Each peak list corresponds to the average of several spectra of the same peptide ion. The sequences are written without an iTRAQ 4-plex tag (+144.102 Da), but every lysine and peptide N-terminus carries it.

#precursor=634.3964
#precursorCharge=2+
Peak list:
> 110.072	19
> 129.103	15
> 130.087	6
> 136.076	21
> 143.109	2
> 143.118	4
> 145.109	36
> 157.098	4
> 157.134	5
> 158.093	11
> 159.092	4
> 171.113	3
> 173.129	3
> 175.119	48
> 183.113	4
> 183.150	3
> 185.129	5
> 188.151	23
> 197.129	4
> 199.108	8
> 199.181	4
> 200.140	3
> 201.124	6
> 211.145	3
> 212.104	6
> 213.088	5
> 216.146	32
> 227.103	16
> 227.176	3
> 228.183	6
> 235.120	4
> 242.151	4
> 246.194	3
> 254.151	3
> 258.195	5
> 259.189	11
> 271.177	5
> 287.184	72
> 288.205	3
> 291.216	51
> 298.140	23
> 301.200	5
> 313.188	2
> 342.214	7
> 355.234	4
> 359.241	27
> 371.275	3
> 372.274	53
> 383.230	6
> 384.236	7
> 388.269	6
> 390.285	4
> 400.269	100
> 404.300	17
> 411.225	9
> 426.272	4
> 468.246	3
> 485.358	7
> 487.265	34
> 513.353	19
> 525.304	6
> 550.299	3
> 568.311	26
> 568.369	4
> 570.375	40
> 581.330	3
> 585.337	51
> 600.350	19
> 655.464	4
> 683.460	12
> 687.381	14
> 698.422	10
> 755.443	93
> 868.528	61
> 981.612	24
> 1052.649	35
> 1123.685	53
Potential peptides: {"AALIGIPEALR": "99%"}
PTMs: only the fixed ones
Elemental formula: C55[13C]3H102N15[15N]O15
Theoretical neutral mass: 1266.7782 Da
Matched intensity: 71%
Cleavages seen: 9 of 10
Ion assignments: 143.118 internal-IG-CO; 145.109 tag ion; 157.134 internal-AL-CO; 158.093 y1-NH3+; 171.113 internal-IG; 175.119 y1+; 183.150 internal-IP-CO; 185.129 internal-AL; 188.151 a1+; 199.108 internal-PE-CO; 199.181 internal-LI-CO; 211.145 internal-IP; 216.146 b1+; 227.103 internal-PE; 227.176 internal-LI; 259.189 a2+; 271.177 y2-NH3+; 287.184 b2+; 288.205 y2+; 298.140 internal-PEA; 342.214 y3-NH3+; 355.234 internal-ALIG; 359.241 y3+; 372.274 a3+; 400.269 b3+; 411.225 internal-IPEA; 485.358 a4+; 513.353 b4+; 568.311 y5-NH3+; 570.375 b5+; 585.337 y5+; 655.464 a6+; 683.460 b6+; 698.422 y6+; 755.443 y7+; 868.528 y8+; 981.612 y9+; 1052.649 y10+

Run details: Sampled organism(s): Plasmodium falciparum. Dissociation method: HCD.